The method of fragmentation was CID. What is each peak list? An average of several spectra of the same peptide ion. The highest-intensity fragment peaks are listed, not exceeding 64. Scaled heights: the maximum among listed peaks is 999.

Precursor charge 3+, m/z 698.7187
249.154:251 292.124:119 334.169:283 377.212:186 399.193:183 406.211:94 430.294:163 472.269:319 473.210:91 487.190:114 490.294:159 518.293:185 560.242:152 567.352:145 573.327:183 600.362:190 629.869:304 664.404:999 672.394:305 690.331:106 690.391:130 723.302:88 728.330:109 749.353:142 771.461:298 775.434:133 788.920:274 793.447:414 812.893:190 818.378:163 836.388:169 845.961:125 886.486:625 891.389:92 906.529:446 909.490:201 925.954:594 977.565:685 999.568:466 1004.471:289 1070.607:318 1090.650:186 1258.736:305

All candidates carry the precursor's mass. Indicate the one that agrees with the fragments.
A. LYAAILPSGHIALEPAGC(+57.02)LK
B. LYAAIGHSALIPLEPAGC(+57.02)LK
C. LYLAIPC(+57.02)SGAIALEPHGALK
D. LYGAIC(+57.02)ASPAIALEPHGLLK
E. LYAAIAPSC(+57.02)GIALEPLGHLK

D.

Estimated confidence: 99%
Fragment matches: 249.154 is a2, 292.124 is int. YGA, 334.169 is b3, 430.294 is y4, 490.294 is a5, 518.293 is b5, 567.352 is y5, 629.869 is y12²⁺, 664.404 is y6, 749.353 is b7, 775.434 is y7-H2O, 788.920 is y15²⁺, 793.447 is y7, 818.378 is b8-H2O, 836.388 is b8, 906.529 is y8, 909.490 is y18²⁺, 977.565 is y9, 1004.471 is b10, 1090.650 is y10, 1258.736 is y12